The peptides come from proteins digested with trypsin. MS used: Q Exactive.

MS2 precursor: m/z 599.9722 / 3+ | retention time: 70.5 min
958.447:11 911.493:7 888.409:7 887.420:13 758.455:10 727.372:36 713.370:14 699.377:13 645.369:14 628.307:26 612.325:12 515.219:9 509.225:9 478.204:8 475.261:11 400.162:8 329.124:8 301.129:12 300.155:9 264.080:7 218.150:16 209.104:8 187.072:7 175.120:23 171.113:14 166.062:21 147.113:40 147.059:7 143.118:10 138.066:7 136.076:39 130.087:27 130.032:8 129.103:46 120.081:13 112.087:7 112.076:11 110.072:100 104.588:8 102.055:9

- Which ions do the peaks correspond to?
  imm(E) at 102.06, imm(H) at 110.07, imm(R-NH3) at 112.09, internal GL-CO at 143.12, internal GL at 171.11, y1 at 175.12, internal EG at 187.07, y4 at 475.26, b5 at 515.22, y5 at 612.33, b6 at 628.31, y13++ at 699.38, y6 at 713.37, b7 at 727.37, y7 at 887.42, b9 at 911.49, y8 at 958.45

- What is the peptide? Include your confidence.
  1. RDEGGLVIAC(pam)THTQAR: high

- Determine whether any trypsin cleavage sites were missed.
  1 left uncut: after R1.

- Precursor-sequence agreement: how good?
  Expected m/z 599.9723; deviation -0.2 ppm.